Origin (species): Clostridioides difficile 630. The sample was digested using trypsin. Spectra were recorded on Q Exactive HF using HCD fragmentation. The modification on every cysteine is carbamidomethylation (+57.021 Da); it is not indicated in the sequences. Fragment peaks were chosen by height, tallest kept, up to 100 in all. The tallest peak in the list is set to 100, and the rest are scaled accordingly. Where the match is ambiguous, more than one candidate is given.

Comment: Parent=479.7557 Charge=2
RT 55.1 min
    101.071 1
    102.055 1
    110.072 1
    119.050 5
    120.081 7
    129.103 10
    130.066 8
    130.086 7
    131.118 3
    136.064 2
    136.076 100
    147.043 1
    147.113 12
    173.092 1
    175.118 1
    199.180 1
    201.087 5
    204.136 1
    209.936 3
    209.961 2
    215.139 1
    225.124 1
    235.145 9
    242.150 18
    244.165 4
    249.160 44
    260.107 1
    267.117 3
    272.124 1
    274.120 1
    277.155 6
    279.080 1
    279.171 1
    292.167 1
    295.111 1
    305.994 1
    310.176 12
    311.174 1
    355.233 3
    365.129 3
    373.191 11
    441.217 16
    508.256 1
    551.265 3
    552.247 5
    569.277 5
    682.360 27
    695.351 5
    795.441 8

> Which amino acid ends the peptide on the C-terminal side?
K (lysine).

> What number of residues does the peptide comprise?
Residues: 7.

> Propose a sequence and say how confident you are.
YILQMYK (99%)

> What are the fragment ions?
mz,ion
101.071,Imm-Q
129.103,y1-H2O+
130.086,y1-NH3+
136.076,Imm-Y
147.113,y1+
242.150,internal LQ
249.160,a2+
260.107,internal QM
267.117,internal MY-CO
277.155,b2+
292.167,y2-H2O+
295.111,internal MY
310.176,y2+
355.233,internal ILQ
373.191,internal LQM
441.217,y3+
551.265,y4-H2O+
552.247,y4-NH3+
569.277,y4+
682.360,y5+
795.441,y6+

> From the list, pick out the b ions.
b2.

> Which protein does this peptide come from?
Histidinol-phosphatase (CD630_10690, Q18AS0), residues 207 to 213.

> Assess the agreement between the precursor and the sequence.
The computed m/z is 479.7570; the error is therefore -2.6 ppm.

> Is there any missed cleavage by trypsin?
No missed cleavages.